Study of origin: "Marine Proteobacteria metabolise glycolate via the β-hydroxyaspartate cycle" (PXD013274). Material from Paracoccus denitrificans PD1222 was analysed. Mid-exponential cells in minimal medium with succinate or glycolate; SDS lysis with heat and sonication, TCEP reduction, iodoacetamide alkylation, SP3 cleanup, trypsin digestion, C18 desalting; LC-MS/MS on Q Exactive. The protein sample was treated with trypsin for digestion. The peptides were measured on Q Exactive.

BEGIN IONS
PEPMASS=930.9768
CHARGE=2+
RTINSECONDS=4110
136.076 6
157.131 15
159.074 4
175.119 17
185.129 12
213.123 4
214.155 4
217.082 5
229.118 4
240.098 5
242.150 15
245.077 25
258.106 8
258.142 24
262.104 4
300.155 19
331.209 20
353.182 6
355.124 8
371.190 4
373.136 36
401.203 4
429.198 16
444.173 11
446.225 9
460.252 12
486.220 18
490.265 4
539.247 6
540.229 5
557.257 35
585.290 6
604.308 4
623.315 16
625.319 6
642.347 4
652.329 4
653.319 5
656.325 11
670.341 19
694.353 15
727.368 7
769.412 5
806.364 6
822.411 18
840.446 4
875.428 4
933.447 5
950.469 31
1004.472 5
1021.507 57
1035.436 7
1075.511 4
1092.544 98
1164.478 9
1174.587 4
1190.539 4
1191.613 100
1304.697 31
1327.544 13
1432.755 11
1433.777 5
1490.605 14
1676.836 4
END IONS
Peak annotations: 1191.613 -> y11, 1092.544 -> y10, 1021.507 -> y9, 373.136 -> internal DEQ, 557.257 -> b5, 950.469 -> y8, 1304.697 -> y12, 245.077 -> internal DE, 331.209 -> y3, 670.341 -> b6, 300.155 -> b3, 822.411 -> y7, 486.220 -> internal IDEQ, 175.119 -> y1, 429.198 -> b4, 623.315 -> y5, 694.353 -> y6, 157.131 -> a2, 242.150 -> internal QI, 185.129 -> b2, 460.252 -> y4, 1432.755 -> y13, 355.124 -> internal DEQ-H2O, 539.247 -> b5-H2O, 136.076 -> imm. Y, 353.182 -> internal EQI-H2O, 933.447 -> y8-NH3, 769.412 -> b7, 540.229 -> b5-NH3, 217.082 -> internal DE-CO, 653.319 -> b6-NH3, 1004.472 -> y9-NH3, 1075.511 -> y10-NH3, 642.347 -> a6, 401.203 -> a4, 371.190 -> internal EQI, 840.446 -> b8, 652.329 -> b6-H2O, 229.118 -> internal ID, 1174.587 -> y11-NH3, 1676.836 -> y15, 214.155 -> internal QI-CO
Possible sequences:
1) AIDEQIVAAQQAYEGVR	99%
Modifications: none | Theoretical neutral mass: 1859.9377 Da | Intensity explained: 81% | Cleavages seen: 14 of 16 | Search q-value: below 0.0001 | Source protein: Type I secretion outer membrane protein, TolC family (Pden_2727, A1B5L7) | Measured neutral mass: 1859.939 Da
Likely interfering peptide: TGVIYYENDSDVNESR, charge 2, m/z 930.92; its peaks: 604.308 -> y5, 806.364 -> y7, 1035.436 -> y9, 1164.478 -> y10, 1327.544 -> y11, 1490.605 -> y12